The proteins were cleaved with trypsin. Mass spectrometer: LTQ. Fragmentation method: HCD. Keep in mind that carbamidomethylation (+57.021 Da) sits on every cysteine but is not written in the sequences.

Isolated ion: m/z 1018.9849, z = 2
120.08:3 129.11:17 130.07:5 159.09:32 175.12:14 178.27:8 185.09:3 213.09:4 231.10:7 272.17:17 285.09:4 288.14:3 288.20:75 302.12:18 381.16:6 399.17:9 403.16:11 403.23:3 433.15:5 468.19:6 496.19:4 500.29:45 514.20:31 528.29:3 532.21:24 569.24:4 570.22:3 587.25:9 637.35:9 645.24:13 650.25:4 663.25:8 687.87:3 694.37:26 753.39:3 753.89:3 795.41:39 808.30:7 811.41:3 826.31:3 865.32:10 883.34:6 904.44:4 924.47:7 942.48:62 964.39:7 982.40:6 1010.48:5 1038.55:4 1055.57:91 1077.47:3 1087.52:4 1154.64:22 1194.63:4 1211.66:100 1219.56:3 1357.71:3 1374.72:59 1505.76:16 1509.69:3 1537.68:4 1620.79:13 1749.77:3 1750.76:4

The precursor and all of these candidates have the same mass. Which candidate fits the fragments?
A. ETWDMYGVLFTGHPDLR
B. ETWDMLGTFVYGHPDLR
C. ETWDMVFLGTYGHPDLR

A = ETWDMYGVLFTGHPDLR. Matched b and y fragment ions: 25 for A, 16 for B and 16 for C.

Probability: 0.99
What each peak is: 1211.66 y11+; 1055.57 y9+; 288.20 y2+; 942.48 y8+; 1374.72 y12+; 500.29 y4+; 795.41 y7+; 159.09 immonium W; 514.20 b4-H2O+; 694.37 y6+; 532.21 b4+; 1154.64 y10+; 302.12 int WD; 1505.76 y13+; 175.12 y1+; 1620.79 y14+; 645.24 b5-H2O+; 403.16 int TWD; 865.32 b7-H2O+; 637.35 y5+; 399.17 b3-H2O+; 663.25 b5+; 231.10 b2+; 964.39 b8-H2O+; 924.47 y8-H2O+; 808.30 b6-H2O+; 982.40 b8+; 883.34 b7+; 433.15 int WDM; 1010.48 parent-NH3++; 213.09 b2-H2O+; 1194.63 y11-NH3+; 1537.68 b13+; 1038.55 y9-NH3+; 1750.76 b15+ isotope; 288.14 int TW; 528.29 y9++; 753.89 y13++ isotope; 1509.69 a13+; 120.08 immonium F; 826.31 b6+; 753.39 y13++; 1749.77 b15+; 403.23 y3+; 1077.47 b9-H2O+; 687.87 y12++